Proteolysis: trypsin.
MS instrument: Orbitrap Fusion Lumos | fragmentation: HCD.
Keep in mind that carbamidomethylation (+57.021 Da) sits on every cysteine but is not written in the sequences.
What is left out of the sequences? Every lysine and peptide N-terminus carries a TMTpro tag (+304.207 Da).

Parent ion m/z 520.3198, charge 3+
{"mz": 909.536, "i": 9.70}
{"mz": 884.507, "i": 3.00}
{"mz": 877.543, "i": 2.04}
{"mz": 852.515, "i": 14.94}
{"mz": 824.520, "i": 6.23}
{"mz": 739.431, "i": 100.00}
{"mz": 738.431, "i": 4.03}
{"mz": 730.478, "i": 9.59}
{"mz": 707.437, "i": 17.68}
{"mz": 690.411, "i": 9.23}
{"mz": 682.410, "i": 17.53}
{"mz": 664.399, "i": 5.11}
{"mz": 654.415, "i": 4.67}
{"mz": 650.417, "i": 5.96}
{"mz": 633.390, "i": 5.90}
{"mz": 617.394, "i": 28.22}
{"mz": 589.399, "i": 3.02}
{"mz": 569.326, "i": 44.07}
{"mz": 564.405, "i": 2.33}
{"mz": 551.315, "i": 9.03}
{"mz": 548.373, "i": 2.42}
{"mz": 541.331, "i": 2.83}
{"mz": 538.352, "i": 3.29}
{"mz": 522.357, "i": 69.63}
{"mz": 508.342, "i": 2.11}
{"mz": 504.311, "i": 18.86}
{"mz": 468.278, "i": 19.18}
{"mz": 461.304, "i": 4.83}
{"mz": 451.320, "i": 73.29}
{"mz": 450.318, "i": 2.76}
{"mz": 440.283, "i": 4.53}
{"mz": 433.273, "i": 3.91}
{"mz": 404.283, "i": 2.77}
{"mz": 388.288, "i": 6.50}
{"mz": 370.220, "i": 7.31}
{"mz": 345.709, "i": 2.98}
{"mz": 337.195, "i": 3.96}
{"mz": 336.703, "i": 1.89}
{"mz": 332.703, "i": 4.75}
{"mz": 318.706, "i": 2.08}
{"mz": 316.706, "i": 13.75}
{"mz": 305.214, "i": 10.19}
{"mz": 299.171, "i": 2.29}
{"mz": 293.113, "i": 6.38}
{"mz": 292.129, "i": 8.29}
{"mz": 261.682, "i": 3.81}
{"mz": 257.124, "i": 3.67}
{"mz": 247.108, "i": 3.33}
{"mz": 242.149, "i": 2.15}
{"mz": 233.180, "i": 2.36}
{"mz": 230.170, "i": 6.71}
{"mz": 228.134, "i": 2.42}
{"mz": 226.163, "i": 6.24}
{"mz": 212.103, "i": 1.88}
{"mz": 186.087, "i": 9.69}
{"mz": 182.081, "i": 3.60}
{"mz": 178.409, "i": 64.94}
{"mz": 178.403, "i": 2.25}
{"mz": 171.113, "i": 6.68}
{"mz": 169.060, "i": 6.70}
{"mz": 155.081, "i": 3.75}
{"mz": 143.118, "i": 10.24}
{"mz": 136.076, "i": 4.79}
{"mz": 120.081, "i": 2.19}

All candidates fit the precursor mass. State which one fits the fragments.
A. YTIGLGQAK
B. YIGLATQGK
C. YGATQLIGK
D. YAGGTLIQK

Selected: A, YTIGLGQAK. Compare the matched b and y ions: 13 for A, 5 for B, 4 for C and 3 for D.

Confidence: 0.99
Explained peaks: immonium Y (136.076), IG-CO internal (143.118), IG internal (171.113), GQ internal (186.087), y1++ (226.163), GLG internal (228.134), GQA internal (257.124), y2++ (261.682), LGQ internal (299.171), intact tag (305.214), y4-NH3++ (345.709), a1+ (440.283), y1+ (451.320), b1+ (468.278), y2+ (522.357), a2+ (541.331), b2-H2O+ (551.315), b2+ (569.326), y3-NH3+ (633.390), y3+ (650.417), a3+ (654.415), b3-H2O+ (664.399), b3+ (682.410), y4-NH3+ (690.411), y4+ (707.437), b4+ (739.431), a5+ (824.520), b5+ (852.515), y6+ (877.543), b6+ (909.536)